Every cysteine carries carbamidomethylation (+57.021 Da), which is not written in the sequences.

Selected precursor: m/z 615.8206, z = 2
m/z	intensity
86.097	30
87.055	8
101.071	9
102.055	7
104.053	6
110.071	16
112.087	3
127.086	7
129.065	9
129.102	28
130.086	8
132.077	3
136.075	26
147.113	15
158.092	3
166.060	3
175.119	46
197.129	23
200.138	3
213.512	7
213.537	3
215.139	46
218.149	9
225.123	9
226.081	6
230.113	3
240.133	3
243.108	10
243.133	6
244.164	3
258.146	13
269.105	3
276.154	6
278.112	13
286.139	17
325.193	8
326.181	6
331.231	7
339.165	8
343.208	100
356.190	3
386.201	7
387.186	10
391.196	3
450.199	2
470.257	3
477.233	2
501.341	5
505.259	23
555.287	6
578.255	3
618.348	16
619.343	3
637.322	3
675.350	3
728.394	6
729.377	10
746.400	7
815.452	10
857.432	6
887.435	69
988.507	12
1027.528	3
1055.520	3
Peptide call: EINQQLTQEK (confident, 99%)
Chemical formula: C51H87N15O20 | Monoisotopic mass: 1229.6252 Da | Mass error: +1.2 ppm | Intensity explained: 39% | Bonds covered: 6 of 9 | Protein match: Uncharacterized protein (DPMN_088340, A0A9D4QX75) | Measured neutral mass: 1229.627 Da | Residues whose order the peaks leave open: E1-I2, N3-Q4, T7-Q8
Peak assignments:
m/z 215.14: a2
m/z 86.10: imm(L/I)
m/z 129.10: y1-18
m/z 505.26: y4
m/z 618.35: y5
m/z 147.11: y1
m/z 258.15: y2-18
m/z 988.51: y8
m/z 387.19: y3-17
m/z 729.38: y6-17
m/z 225.12: b2-18
m/z 101.07: imm(Q)
m/z 130.09: y1-17
m/z 87.06: imm(N)
m/z 339.17: b3-18
m/z 102.06: a1
m/z 386.20: y3-18
m/z 746.40: y6
m/z 276.15: y2
m/z 857.43: y7-17
m/z 728.39: y6-18
m/z 243.13: b2
m/z 356.19: internal INQ

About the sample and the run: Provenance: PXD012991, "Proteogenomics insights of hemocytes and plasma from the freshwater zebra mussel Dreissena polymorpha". Material from Dreissena polymorpha was analysed. Proteogenomic study of zebra mussel hemolymph combining RNA-seq-derived protein databases with shotgun proteomics to discover immune proteins in hemocytes and plasma. Four hemolymph-derived protein samples were analysed. Proteolysis was carried out with trypsin. Note that the instrument was Q Exactive.